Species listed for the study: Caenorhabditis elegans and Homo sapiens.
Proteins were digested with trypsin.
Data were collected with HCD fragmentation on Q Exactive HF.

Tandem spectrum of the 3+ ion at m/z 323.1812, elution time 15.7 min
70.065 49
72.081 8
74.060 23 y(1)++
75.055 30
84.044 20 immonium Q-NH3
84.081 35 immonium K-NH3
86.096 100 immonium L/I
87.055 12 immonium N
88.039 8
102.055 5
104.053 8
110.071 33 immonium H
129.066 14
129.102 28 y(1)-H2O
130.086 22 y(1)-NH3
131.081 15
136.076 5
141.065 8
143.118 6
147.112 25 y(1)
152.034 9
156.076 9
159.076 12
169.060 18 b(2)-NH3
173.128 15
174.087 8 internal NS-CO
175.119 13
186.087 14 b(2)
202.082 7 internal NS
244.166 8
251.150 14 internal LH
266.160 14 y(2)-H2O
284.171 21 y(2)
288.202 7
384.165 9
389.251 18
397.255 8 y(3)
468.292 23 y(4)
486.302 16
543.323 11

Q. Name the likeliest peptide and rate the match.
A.
* GQNSLALHK [99%]

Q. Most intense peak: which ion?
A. mz=86.096; ion=immonium L/I; description=the immonium ion of leucine or isoleucine

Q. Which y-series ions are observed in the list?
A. y1, y2, y3 and y4.